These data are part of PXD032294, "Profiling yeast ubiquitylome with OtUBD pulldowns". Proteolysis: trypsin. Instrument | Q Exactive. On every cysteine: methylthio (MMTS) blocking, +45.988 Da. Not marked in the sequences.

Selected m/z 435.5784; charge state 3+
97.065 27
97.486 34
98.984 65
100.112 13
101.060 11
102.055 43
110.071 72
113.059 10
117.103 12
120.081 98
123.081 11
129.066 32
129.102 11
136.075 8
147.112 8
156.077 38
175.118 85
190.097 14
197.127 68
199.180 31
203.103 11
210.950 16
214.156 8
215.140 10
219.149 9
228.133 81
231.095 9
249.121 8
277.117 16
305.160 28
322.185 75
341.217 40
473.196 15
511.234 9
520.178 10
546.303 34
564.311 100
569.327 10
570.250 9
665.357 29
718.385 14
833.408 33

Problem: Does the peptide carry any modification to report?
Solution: No, there is none to report.

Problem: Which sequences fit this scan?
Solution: VQLLDATEIFR (prob. 99%)

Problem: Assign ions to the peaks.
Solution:
102.055	E immonium
120.081	F immonium
175.118	y1
203.103	int(TE-CO)
228.133	b2
231.095	int(TE)
305.160	y2-NH3
322.185	y2
341.217	b3
546.303	y4-H2O
564.311	y4
569.327	b5
665.357	y5
718.385	y6-H2O
833.408	y7-H2O

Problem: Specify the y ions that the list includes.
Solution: y1, y2, y4 and y5.

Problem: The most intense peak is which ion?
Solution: Peak at m/z 564.311, assigned y4: the last 4 residues (EIFR), charge 1+.